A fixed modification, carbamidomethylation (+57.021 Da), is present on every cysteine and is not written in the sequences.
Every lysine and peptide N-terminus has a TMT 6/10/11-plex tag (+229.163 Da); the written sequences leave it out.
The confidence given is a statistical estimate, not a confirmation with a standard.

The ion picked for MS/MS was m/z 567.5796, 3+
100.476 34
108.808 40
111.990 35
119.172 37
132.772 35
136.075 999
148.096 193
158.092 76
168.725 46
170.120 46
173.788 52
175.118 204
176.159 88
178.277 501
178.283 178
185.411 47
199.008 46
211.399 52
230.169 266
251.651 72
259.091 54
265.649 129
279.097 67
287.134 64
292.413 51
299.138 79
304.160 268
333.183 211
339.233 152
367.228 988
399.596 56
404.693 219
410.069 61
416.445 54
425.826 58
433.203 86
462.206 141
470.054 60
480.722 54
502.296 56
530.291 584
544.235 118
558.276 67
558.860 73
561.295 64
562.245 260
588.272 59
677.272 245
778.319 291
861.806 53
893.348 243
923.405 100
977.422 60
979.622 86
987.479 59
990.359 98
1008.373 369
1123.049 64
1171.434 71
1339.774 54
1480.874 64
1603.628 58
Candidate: HYYDDTDEEER (prob. 99%)
PTMs: only the fixed ones | Molecular formula: C69[13C]4H102N17[15N]O29 | Calculated mass: 1699.7165 Da | Share of listed intensity explained: 68% | Bond coverage: 10 of 10 | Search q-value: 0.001 | Observed mass: 1699.717 Da | Order not shown by the fragments: none
Identified fragments:
136.075 imm(Y)
367.228 b(1)
530.291 b(2)
1008.373 y(8)
778.319 y(6)
304.160 y(2)
230.169 cleaved tag
562.245 y(4)
677.272 y(5)
893.348 y(7)
404.693 b(4)(2+)
175.118 y(1)
339.233 a(1)
462.206 b(5)(2+)
265.649 b(2)(2+)
544.235 y(4)-18
923.405 b(5)
990.359 y(8)-18
433.203 y(3)
158.092 y(1)-17
1171.434 y(9)
279.097 int YD
287.134 y(2)-17
502.296 a(2)
259.091 int EE

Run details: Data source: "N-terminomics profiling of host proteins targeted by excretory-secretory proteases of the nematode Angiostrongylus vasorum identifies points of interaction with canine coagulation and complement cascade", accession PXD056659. The study covers Canis lupus familiaris and Angiostrongylus vasorum. Sample details: material: plasma (citrate); health: healthy; tmt channels: Angiostrongylus vasorum ESP-treated and PBS control, 5 dogs each; extract: post-polymer N-terminal peptides (TAILS). Proteolysis was carried out with trypsin. The fragmentation method was HCD, and the measurements were made on Orbitrap Fusion Lumos.